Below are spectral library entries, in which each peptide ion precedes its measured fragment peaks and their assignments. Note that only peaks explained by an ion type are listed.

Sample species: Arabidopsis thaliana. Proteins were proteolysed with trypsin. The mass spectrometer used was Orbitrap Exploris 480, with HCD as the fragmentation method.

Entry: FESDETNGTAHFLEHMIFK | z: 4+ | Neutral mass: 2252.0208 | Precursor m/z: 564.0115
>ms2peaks
<peak mz="120.081" i="100"/> = immonium F
<peak mz="129.103" i="9"/> = y1-H2O
<peak mz="130.087" i="7"/> = y1-NH3
<peak mz="147.113" i="13"/> = y1
<peak mz="175.072" i="12"/> = int SD-CO
<peak mz="199.072" i="4"/> = int ES-H2O
<peak mz="203.067" i="18"/> = int SD
<peak mz="215.140" i="10"/> = int LE-CO
<peak mz="216.099" i="3"/> = int TN
<peak mz="217.083" i="5"/> = int ES
<peak mz="243.135" i="8"/> = int LE
<peak mz="245.078" i="6"/> = int DE
<peak mz="249.124" i="42"/> = a2
<peak mz="277.119" i="16"/> = b2
<peak mz="294.183" i="16"/> = y2
<peak mz="314.100" i="3"/> = int ESD-H2O
<peak mz="332.110" i="6"/> = int ESD
<peak mz="407.267" i="5"/> = y3
<peak mz="538.308" i="4"/> = y4
<peak mz="601.314" i="6"/> = y9(2+)
<peak mz="675.366" i="6"/> = y5
<peak mz="715.868" i="8"/> = y12(2+)
<peak mz="764.381" i="6"/> = y13-NH3(2+)
<peak mz="772.889" i="7"/> = y13(2+)
<peak mz="773.387" i="8"/> = y13(2+) iso1
<peak mz="804.415" i="4"/> = y6
<peak mz="814.408" i="3"/> = y14-H2O(2+)
<peak mz="814.905" i="5"/> = y14-NH3(2+)
<peak mz="823.412" i="9"/> = y14(2+)
<peak mz="879.430" i="4"/> = y15-NH3(2+)
<peak mz="887.938" i="5"/> = y15(2+)
<peak mz="917.498" i="6"/> = y7
<peak mz="1064.566" i="7"/> = y8
<peak mz="1201.623" i="4"/> = y9
//
Reliability: 99%